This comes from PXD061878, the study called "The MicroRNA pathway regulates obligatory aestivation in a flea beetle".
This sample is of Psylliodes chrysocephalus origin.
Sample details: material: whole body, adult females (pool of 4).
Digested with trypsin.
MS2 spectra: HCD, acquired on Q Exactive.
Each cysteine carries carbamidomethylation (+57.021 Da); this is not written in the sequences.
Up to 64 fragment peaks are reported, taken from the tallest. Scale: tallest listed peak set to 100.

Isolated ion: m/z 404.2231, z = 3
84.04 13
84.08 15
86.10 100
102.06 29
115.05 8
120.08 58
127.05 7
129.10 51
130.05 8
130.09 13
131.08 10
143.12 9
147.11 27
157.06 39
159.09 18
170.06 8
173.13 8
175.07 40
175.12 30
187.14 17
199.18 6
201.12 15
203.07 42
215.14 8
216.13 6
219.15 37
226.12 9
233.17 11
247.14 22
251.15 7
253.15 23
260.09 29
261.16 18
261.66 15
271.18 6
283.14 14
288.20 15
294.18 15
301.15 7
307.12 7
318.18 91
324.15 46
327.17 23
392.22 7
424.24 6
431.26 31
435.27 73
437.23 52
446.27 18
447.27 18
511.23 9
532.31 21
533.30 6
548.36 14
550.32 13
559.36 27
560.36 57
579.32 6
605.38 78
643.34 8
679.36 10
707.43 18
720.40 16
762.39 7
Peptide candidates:
#1 WHLIETIGNK [99%]
Modified residues: none
Elemental formula: C56H87N15O15
Calculated mass: 1209.6506 Da
Error: -2.6 ppm
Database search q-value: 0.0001
Source protein: Digestive cysteine proteinase 1 (PSYICH_LOCUS10372, A0A9P0GGN1)
Organism: Psylliodes chrysocephalus
Measured neutral mass: 1209.647 Da
Ions assigned:
147.11,y1
261.16,y2
131.08,y2++
318.18,y3
431.26,y4
216.13,y4++
532.31,y5
324.15,b2
437.23,b3
550.32,b4
679.36,b5
129.10,y1-H2O
130.09,y1-NH3
301.15,y3-NH3
643.34,y6-H2O
762.39,b6-H2O
84.04,imm E-H2O
84.08,imm K-NH3
86.10,imm L/I
102.06,imm E
159.09,imm W